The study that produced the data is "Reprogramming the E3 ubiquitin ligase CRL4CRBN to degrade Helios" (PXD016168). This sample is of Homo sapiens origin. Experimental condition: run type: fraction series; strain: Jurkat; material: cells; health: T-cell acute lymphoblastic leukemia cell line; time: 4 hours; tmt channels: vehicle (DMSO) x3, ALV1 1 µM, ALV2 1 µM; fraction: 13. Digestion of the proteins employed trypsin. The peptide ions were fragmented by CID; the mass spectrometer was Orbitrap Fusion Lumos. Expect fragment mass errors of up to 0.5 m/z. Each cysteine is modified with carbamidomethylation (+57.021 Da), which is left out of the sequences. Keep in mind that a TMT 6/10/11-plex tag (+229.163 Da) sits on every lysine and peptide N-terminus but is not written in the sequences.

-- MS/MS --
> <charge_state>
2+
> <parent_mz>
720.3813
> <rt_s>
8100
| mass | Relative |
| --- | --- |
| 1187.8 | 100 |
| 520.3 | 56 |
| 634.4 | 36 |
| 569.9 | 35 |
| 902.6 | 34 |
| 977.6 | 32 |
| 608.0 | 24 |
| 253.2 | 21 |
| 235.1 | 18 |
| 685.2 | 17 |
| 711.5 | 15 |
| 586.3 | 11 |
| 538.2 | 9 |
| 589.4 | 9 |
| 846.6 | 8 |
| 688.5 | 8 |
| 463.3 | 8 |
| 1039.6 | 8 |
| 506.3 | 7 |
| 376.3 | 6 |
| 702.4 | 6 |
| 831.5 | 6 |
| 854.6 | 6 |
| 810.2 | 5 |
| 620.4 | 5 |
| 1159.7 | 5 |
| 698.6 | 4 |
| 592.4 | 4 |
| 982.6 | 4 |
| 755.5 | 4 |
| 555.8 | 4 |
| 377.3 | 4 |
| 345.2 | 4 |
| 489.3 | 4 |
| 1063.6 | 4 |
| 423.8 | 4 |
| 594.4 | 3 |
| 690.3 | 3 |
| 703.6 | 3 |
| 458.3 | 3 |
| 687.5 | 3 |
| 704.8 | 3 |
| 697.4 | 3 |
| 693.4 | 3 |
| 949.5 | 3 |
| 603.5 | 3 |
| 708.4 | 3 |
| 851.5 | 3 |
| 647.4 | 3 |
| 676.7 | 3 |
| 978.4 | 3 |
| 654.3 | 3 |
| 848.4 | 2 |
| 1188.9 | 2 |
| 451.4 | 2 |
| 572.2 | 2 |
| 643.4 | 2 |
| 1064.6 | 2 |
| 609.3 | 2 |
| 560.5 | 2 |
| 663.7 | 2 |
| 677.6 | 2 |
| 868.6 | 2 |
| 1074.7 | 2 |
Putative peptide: DLQPYMPIPH (0.99)
Theoretical neutral mass: 1438.7482 Da; Precursor mass error: -0.1 ppm; Matched intensity: 41%; Bonds covered: 7 of 9; Organism: Homo sapiens; Observed mass: 1438.748 Da; Peptide ends: one end was not made by the enzyme; Residues whose order the peaks leave open: P4-Y5, P9-H10
Fragment assignments: y2 253.2, y4 463.3, y5 594.4, y7 854.6, y8 982.6, b1 345.2, b2 458.3, b3 586.3, b5 846.6, b6 977.6, b7 1074.7, b8 1187.8, y2-H2O 235.1, a6 949.5, a8 1159.7, parent-H2O++ 711.5, b6 13C 978.4, b8 13C 1188.9